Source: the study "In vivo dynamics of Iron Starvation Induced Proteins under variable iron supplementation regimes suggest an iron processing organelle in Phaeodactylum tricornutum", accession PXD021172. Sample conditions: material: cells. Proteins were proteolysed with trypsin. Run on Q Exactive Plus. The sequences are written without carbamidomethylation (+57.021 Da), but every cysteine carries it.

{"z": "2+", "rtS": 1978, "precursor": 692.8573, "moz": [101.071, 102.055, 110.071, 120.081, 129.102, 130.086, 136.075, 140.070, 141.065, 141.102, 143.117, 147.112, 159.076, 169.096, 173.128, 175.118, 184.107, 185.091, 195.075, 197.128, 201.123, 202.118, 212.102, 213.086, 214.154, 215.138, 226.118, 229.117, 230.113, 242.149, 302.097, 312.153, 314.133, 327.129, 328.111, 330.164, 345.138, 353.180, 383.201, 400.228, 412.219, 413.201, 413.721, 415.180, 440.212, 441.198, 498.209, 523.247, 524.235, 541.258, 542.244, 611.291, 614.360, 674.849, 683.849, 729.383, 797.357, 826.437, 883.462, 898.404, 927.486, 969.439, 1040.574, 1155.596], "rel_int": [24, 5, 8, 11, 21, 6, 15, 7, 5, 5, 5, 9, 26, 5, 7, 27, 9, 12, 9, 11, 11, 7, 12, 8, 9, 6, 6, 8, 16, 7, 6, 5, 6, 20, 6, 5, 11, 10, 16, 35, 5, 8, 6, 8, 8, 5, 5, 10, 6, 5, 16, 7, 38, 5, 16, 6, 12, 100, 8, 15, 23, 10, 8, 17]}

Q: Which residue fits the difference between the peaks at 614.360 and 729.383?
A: The gap is 115.023, which matches aspartate (D), residue mass 115.027.

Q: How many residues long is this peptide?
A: 12 amino acid residues.

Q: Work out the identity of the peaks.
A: y7 (826.44), y5 (614.36), y3 (400.23), y1 (175.12), a1 (101.07), y8 (927.49), b3-H2O (327.13), y10 (1155.60), y3-NH3 (383.20), b2 (230.11), b5-NH3 (542.24), parent-H2O++ (683.85), b2-H2O (212.10), b3 (345.14), int(DL-CO) (201.12), int(LT-H2O) (197.13), b2-NH3 (213.09), b4-H2O (440.21), int(TPDT) (415.18), y9 (1040.57), int(DL) (229.12), a2 (202.12), int(LT) (215.14), int(TPD) (314.13), y7++ (413.72), b3-NH3 (328.11), y6 (729.38), int(PQ) (226.12), b5-H2O (541.26), int(TDL-H2O) (312.15), int(TDL) (330.16), b4-NH3 (441.20)

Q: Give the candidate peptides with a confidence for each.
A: QTDLTPDTIPQR
How sure: very strong, 99%